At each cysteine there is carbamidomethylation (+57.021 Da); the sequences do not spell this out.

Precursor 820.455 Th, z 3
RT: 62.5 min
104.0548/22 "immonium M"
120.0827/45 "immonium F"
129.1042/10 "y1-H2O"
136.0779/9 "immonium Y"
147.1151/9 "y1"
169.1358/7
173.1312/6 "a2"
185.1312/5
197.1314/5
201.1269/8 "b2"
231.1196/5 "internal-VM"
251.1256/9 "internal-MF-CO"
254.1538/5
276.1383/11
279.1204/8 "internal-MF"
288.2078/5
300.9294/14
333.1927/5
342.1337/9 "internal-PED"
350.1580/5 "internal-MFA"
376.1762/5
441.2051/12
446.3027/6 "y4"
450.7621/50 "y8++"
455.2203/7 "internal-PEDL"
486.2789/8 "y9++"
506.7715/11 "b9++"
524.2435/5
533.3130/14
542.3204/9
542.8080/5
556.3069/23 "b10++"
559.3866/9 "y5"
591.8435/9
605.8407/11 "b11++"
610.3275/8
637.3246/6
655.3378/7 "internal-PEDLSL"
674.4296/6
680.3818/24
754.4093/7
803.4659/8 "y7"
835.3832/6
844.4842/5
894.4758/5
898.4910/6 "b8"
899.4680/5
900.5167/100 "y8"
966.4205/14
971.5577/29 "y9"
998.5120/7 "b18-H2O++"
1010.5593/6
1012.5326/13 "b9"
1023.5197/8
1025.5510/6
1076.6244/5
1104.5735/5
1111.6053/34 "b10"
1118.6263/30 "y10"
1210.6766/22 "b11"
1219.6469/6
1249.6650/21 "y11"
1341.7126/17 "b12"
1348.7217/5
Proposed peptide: LSNYIGHLNVVMFAPEDLSLVK [90%]
Modifications: none | Chemical formula: C113H179N27O32S | Intensity explained: 70% | Backbone bonds with an ion: 12 of 21 | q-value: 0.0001 | Order not fixed by the main ion series: L1-S2, N3-L8, E16-D17, S19-V21

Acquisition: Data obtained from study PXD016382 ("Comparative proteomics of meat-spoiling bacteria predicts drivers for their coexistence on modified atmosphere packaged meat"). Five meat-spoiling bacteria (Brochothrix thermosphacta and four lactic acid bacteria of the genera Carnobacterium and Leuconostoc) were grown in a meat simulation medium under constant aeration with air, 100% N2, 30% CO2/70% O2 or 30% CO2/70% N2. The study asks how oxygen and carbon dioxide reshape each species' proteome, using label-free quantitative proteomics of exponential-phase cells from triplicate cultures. Recorded for this sample: material: bacterial cells; medium: meat simulation medium; time: exponential growth phase. Digest: trypsin. Mass spectrometer Q Exactive HF-X, fragmentation HCD.